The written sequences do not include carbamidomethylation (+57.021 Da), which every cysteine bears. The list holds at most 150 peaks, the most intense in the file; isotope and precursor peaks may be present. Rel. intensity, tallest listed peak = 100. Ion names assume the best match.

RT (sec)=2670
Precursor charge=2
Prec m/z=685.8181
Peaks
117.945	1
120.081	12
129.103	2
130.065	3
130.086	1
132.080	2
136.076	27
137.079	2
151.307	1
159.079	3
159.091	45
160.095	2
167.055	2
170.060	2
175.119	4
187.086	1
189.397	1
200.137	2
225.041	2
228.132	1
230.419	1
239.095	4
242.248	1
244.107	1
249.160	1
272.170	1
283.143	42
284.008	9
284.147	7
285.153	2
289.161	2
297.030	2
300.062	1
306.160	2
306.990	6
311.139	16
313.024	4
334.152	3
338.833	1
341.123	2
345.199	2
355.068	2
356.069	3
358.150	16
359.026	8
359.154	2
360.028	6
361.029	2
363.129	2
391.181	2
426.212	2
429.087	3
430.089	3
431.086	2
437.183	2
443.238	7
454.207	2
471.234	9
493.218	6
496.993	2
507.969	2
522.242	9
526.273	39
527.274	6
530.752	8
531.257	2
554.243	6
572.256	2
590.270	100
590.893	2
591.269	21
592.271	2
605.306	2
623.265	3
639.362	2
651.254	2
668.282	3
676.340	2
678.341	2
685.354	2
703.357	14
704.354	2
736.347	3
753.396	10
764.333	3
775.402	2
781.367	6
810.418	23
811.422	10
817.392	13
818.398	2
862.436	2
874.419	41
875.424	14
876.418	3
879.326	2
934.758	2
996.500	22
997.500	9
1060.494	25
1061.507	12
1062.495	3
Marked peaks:
ion	m/z
y1	175.119
y2	289.161
y4	493.218
y5	590.270
y6	703.357
y7	817.392
y8	874.419
y9	1060.494
y9²⁺	530.752
b2	311.139
b4	554.243
b5	668.282
b6	781.367
y5-CH4SO	526.273
y7-CH4SO	753.396
y8-CH4SO	810.418
y9-CH4SO	996.500
y9-NH3²⁺	522.242
b5-NH3	651.254
b6-NH3	764.333
a2	283.143
int. NL-CO	200.137
int. NL	228.132
int. WG	244.107
int. GNL	285.153
int. FW-CO	306.160
int. FW	334.152
int. WGN	358.150
int. WGNL	471.234
imm. F	120.081
imm. Y	136.076
imm. W	159.091
imm. Y iso1	137.079
imm. W iso1	160.095
a2 iso1	284.147
int. WGN iso1	359.154
y5-CH4SO iso1	527.274
y9²⁺ iso1	531.257
y5 iso1	591.269
y5 iso2	592.271
y6 iso1	704.354
y8-CH4SO iso1	811.422
y7 iso1	818.398
y8 iso1	875.424
y9-CH4SO iso1	997.500
Peptide: YFWGNLPGM(+15.99)NR
Est. probability: 0.99
Modifications: oxidation on M9
Elemental formula: C63H87N17O16S
Theoretical neutral mass: 1369.6237 Da
Stretches of unproven order: Y1-F2, G8-M9

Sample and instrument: Sample organism: Homo sapiens. Protein cleavage by trypsin. The spectra were recorded with HCD fragmentation.